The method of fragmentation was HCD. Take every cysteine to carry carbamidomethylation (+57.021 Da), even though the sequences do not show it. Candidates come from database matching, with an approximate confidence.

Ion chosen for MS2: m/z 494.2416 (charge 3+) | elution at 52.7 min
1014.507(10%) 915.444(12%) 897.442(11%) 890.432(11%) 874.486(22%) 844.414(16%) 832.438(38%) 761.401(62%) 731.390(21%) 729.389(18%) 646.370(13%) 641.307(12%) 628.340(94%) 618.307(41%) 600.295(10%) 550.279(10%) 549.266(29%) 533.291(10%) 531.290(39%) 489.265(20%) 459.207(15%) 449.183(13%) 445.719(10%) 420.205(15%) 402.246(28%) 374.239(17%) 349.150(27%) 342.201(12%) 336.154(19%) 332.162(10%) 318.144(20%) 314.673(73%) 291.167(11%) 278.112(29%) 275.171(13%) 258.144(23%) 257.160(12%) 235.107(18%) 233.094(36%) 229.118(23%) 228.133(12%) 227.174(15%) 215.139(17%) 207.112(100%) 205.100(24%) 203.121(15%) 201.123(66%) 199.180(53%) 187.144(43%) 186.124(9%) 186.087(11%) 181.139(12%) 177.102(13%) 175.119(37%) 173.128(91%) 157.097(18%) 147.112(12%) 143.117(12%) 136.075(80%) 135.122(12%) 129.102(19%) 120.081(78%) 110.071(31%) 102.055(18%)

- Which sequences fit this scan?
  {"SFTMVADTPENLR": 0.99}

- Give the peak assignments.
  102.06 (immonium E), 120.08 (immonium F), 175.12 (y1), 207.11 (a2), 235.11 (b2), 314.67 (y5++), 318.14 (b3-H2O), 332.16 (internal-TMV), 336.15 (b3), 402.25 (y3), 449.18 (b4-H2O), 531.29 (y4), 628.34 (y5), 729.39 (y6), 844.41 (y7), 897.44 (y8-H2O), 915.44 (y8)

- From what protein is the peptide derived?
  LIM and SH3 domain protein 1 (LASP1, Q14847), residues 61 to 73.